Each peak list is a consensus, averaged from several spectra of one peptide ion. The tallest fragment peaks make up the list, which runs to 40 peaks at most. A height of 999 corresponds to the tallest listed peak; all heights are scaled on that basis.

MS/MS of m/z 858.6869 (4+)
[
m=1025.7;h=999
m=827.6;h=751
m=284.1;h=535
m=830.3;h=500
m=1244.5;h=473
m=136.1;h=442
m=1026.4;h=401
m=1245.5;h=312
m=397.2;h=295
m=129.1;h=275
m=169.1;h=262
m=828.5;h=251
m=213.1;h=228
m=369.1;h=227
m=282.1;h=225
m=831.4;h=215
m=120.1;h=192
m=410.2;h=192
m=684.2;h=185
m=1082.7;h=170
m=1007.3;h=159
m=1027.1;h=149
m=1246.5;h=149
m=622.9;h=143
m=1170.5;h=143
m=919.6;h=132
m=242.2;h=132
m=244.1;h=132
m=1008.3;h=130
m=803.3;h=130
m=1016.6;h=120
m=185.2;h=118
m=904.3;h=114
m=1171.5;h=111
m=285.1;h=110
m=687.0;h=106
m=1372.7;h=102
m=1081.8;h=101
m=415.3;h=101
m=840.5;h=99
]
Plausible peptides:
- AGDFLDAIGFYVLPDALPALKPTTDPAEQEEK, strong, 90%
Modifications: none | Chemical formula: C157H239N35O51
Fragment matches:
[
m=1025.7;h=999 = y19 2+
m=827.6;h=751 = y15 2+
m=284.1;h=535 = ?
m=830.3;h=500 = y7
m=1244.5;h=473 = y11
m=136.1;h=442 = Imm-Y
m=1026.4;h=401 = ?
m=1245.5;h=312 = y11 isotope
m=397.2;h=295 = ?
m=129.1;h=275 = b2 or y1-H2O
m=169.1;h=262 = ?
m=828.5;h=251 = ?
m=213.1;h=228 = ?
m=369.1;h=227 = ?
m=282.1;h=225 = ?
m=831.4;h=215 = y7 isotope
m=120.1;h=192 = Imm-F
m=410.2;h=192 = ?
m=684.2;h=185 = y19 3+
m=1082.7;h=170 = ?
m=1007.3;h=159 = b10
m=1027.1;h=149 = ?
m=1246.5;h=149 = ?
m=622.9;h=143 = y11 2+
m=1170.5;h=143 = b11
m=919.6;h=132 = y17 2+
m=242.2;h=132 = ?
m=244.1;h=132 = b3
m=1008.3;h=130 = b10 isotope
m=803.3;h=130 = b8
m=1016.6;h=120 = y19-H2O 2+
m=185.2;h=118 = ?
m=904.3;h=114 = ?
m=1171.5;h=111 = b11 isotope
m=285.1;h=110 = ?
m=687.0;h=106 = y12 2+
m=1372.7;h=102 = y12
m=1081.8;h=101 = ?
m=415.3;h=101 = ?
m=840.5;h=99 = ?
]

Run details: Species sampled: Zea mays. Fragmentation technique: HCD. MS2 resolution: low (0.5 m/z tolerance).